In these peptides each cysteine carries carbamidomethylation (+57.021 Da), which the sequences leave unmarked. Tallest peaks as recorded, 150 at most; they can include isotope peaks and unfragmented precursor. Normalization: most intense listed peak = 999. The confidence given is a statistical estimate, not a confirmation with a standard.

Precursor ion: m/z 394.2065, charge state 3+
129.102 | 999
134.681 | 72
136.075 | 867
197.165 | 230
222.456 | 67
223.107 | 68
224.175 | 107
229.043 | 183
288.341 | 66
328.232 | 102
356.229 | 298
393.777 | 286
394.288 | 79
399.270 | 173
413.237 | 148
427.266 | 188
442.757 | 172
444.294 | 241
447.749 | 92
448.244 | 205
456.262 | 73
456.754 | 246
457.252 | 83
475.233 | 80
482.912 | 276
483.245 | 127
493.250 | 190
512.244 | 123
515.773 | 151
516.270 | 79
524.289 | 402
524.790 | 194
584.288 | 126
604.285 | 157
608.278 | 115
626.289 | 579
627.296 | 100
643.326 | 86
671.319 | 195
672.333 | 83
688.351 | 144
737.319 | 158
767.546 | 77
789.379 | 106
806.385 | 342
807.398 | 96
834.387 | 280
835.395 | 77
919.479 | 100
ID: KIGGAQNRSYS
Match confidence: secure
Mods: none | Elemental formula: C49H81N17O17 | Precursor mass error: -1.7 ppm | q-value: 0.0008 | Measured neutral mass: 1179.598 Da
Peak identities:
ion	m/z
imm. Y	136.08
y5	626.29
b4	356.23
b9^2+	456.75
b9-NH3^2+	448.24
b5	427.27
a5	399.27
y6-NH3	737.32
b8^2+	413.24
y4	512.24
y5-H2O	608.28
b2-H2O	224.18
a4	328.23
y5 13C	627.30
b9-H2O^2+	447.75
b9^2+ 13C	457.25

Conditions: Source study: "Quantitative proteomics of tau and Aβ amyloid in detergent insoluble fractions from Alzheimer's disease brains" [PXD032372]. The sample analysed here came from Homo sapiens. The sample: material: frontal cortex; clinical group: Alzheimer's disease. Digest: Lys-N. Measured on Orbitrap Eclipse (HCD).